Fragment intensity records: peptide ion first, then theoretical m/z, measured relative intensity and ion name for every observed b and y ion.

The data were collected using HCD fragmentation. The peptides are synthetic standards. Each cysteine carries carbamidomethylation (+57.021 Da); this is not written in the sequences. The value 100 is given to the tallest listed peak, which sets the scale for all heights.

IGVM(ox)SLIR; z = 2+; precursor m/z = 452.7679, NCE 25
picco 171.11 int. 17 b2, picco 175.12 int. 10 y1,
picco 270.18 int. 10 b3, picco 288.20 int. 7 y2,
picco 318.18 int. 8 y5++, picco 367.72 int. 35 y6++,
picco 396.23 int. 11 y7++, picco 401.29 int. 4 y3,
picco 417.22 int. 7 b4, picco 488.32 int. 32 y4,
picco 504.25 int. 1 b5, picco 617.33 int. 3 b6,
picco 635.35 int. 58 y5, picco 734.42 int. 17 y6,
picco 791.44 int. 100 y7

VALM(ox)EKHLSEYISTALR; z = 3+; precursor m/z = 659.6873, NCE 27
picco 171.11 int. 33 b2, picco 175.12 int. 11 y1,
picco 284.20 int. 11 b3, picco 288.20 int. 2 y2,
picco 359.24 int. 7 y3, picco 413.22 int. 11 b7++,
picco 431.23 int. 4 b4, picco 460.29 int. 15 y4,
picco 469.76 int. 11 b8++, picco 513.28 int. 17 b9++,
picco 547.32 int. 100 y5, picco 560.27 int. 4 b5,
picco 577.80 int. 28 b10++, picco 645.35 int. 26 y11++,
picco 659.33 int. 43 b11++, picco 688.37 int. 2 b6,
picco 709.39 int. 9 y12++, picco 715.87 int. 13 b12++,
picco 759.39 int. 4 b13++, picco 773.91 int. 13 y13++,
picco 823.47 int. 33 y7, picco 847.43 int. 24 y14++,
picco 903.97 int. 35 y15++, picco 938.51 int. 4 b8,
picco 939.49 int. 17 y16++, picco 952.51 int. 20 y8,
picco 1025.54 int. 4 b9, picco 1039.54 int. 35 y9,
picco 1152.63 int. 7 y10, picco 1154.59 int. 4 b10,
picco 1289.68 int. 4 y11

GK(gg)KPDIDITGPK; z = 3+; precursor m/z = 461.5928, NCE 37
picco 147.11 int. 17 y1, picco 244.17 int. 53 y2,
picco 300.17 int. 4 b2, picco 301.19 int. 59 y3,
picco 402.23 int. 100 y4, picco 478.26 int. 5 y9++,
picco 515.32 int. 44 y5, picco 542.31 int. 18 y10++,
picco 630.35 int. 94 y6, picco 640.34 int. 10 b5,
picco 743.43 int. 21 y7, picco 858.46 int. 17 y8,
picco 868.45 int. 6 b7, picco 955.51 int. 83 y9,
picco 1083.60 int. 5 y10

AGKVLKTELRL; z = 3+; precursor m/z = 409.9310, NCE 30
picco 129.07 int. 10 b2, picco 257.16 int. 14 b3,
picco 288.20 int. 27 y2, picco 299.21 int. 5 b6++,
picco 316.19 int. 7 y5++, picco 349.73 int. 9 b7++,
picco 356.23 int. 42 b4, picco 380.24 int. 38 y6++,
picco 401.29 int. 66 y3, picco 414.25 int. 4 b8++,
picco 436.78 int. 25 y7++, picco 469.31 int. 30 b5,
picco 486.32 int. 50 y8++, picco 530.33 int. 74 y4,
picco 550.36 int. 21 y9++, picco 578.87 int. 40 y10++,
picco 597.41 int. 8 b6, picco 631.38 int. 100 y5,
picco 759.47 int. 37 y6, picco 872.56 int. 20 y7